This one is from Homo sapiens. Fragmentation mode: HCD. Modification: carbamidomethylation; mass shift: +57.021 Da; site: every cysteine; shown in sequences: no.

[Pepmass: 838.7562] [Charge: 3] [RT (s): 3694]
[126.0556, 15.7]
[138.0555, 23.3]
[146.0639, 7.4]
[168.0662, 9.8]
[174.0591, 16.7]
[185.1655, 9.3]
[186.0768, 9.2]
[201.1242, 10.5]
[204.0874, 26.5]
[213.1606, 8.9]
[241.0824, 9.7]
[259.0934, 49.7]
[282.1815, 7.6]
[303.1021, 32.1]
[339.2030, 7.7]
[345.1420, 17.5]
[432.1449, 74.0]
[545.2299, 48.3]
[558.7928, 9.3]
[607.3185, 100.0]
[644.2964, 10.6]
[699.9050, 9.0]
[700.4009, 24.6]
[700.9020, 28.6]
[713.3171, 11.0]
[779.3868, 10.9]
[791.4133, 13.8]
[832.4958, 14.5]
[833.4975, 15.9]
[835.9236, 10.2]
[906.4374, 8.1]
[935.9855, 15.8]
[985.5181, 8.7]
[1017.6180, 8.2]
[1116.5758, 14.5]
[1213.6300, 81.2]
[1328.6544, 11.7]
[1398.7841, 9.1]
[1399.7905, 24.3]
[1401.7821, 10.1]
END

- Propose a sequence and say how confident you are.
    (+42.01)-MEELVSLITQDPPLDMEEKVR (99%)

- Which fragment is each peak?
  a1 (146.0639); b1 (174.0591); internal LV-CO (185.1655); internal SL (201.1242); internal LV (213.1606); internal EE-H2O (241.0824); internal EE (259.0934); b2 (303.1021); internal TQD (345.1420); b3 (432.1449); b4 (545.2299); y9++ (558.7928); y10++ (607.3185); b5 (644.2964); b6-H2O (713.3171); y13++ (779.3868); y6 (791.4133); y14++ (835.9236); y7 (906.4374); y16++ (935.9855); y17++ (985.5181); y9 (1116.5758); y10 (1213.6300); y11 (1328.6544)

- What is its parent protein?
  Serine/threonine-protein phosphatase 6 regulatory subunit 2 (PPP6R2, O75170), residues 54 to 74.

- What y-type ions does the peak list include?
  y6, y7, y9, y10, y11, y13, y14, y16 and y17.